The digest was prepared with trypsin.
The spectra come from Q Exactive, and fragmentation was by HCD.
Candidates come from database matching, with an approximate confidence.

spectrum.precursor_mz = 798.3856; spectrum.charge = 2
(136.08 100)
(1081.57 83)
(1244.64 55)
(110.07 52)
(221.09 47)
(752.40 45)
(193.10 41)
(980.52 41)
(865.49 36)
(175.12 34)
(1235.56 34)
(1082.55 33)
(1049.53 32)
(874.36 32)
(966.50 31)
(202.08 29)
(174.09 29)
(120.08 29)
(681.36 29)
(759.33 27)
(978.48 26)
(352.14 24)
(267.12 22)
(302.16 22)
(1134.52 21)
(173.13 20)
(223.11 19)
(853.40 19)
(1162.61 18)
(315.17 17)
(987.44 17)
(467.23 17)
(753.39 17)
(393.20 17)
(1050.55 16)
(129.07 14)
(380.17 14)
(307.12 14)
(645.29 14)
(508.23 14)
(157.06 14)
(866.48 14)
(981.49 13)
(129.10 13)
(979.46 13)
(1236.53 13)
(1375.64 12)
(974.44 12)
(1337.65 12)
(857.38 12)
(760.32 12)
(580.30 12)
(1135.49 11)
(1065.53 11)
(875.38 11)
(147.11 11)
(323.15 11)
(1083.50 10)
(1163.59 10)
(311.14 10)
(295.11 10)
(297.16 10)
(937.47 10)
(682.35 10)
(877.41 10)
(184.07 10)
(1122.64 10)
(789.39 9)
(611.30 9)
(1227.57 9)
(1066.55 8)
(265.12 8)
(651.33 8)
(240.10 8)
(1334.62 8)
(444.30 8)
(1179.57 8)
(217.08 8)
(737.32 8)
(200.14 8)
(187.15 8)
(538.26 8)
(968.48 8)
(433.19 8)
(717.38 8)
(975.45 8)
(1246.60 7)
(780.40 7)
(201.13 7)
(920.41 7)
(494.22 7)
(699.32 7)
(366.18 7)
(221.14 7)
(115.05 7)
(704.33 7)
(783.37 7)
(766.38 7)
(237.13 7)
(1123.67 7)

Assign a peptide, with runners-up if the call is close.
  GYMYTDLATIYER (confidence 0.99)

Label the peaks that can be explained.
{"imm Y": 136.08, "y9": 1081.57, "y10": 1244.64, "b2": 221.09, "y6": 752.40, "a2": 193.10, "y8": 980.52, "y7": 865.49, "y1": 175.12, "y5": 681.36, "b3": 352.14, "y3": 467.23, "y4": 580.30}

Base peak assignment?
The ion at m/z 136.08 is imm Y, corresponding to the immonium ion of tyrosine.

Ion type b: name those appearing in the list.
b2 and b3.

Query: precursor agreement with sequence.
Theoretical m/z = 798.3741, thus error = +14.3 ppm.

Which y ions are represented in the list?
y1, y3, y4, y5, y6, y7, y8, y9 and y10.